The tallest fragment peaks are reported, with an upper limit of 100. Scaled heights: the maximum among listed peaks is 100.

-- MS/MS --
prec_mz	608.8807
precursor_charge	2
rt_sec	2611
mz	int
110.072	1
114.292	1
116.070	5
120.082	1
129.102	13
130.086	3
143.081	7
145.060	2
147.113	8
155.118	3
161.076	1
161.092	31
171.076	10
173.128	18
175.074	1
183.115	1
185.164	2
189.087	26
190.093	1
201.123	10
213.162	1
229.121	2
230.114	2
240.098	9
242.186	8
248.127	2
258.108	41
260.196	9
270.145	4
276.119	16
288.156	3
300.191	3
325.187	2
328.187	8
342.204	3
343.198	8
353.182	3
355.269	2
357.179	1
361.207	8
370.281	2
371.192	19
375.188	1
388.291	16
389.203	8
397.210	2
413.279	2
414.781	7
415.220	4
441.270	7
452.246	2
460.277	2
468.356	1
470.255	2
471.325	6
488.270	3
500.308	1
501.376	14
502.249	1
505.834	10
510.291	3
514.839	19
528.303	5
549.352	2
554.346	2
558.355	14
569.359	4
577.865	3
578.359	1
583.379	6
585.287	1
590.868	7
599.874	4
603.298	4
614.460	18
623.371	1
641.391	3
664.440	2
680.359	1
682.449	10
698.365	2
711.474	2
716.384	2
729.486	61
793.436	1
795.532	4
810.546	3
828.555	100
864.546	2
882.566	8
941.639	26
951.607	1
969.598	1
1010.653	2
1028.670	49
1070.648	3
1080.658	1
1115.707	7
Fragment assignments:
147.113 → y1 +K
260.196 → y2 +L
388.291 → y3 +K
501.376 → y4 +L
614.460 → y5 +I
729.486 → y6 +D
828.555 → y7 +V
414.781 → y7++
941.639 → y8 +I
471.325 → y8++
1028.670 → y9 +S
514.839 → y9++
1115.707 → y10 +S
558.355 → y10++
189.087 → b2 +TS
276.119 → b3 +S
389.203 → b4 +I
488.270 → b5 +V
603.298 → b6 +D
716.384 → b7 +I
1070.648 → b10 +LKL
129.102 → y1-H2O
130.086 → y1-NH3
242.186 → y2-H2O
370.281 → y3-H2O
711.474 → y6-H2O
810.546 → y7-H2O
1010.653 → y9-H2O
505.834 → y9-H2O++
549.352 → y10-H2O++
171.076 → b2-H2O
258.108 → b3-H2O
371.192 → b4-H2O
585.287 → b6-H2O
698.365 → b7-H2O
161.092 → a2
248.127 → a3
361.207 → a4
460.277 → a5
599.874 → prec-H2O++
173.128 → SI-CO internal
185.164 → IV-CO internal
201.123 → SI internal
213.162 → IV internal
270.145 → SSI-H2O internal
288.156 → SSI internal
300.191 → SIV internal
328.187 → IVD internal
342.204 → DIL internal
355.269 → ILK internal
415.220 → SIVD internal
441.270 → IVDI internal
468.356 → ILKL internal
Best candidate: TSSIVDILKLK 99%
Modified residues: none
Formula: C55H101N13O17
Error: +2.5 ppm
Protein match: Alanine--glyoxylate transaminase (Amuc_0703, B2UQ05)
Position in protein: 347-357
Protein's organism: Akkermansia muciniphila
Measured neutral mass: 1215.747 Da
Stretches of unproven order: none

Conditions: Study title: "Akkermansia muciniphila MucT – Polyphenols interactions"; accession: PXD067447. Biological source: Akkermansia muciniphila ATCC BAA-835. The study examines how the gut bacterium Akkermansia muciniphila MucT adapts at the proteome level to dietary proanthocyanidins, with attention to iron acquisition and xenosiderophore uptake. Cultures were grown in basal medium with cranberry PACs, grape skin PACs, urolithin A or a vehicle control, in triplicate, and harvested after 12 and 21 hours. The protease used was trypsin. Setup: Orbitrap Exploris 480, HCD.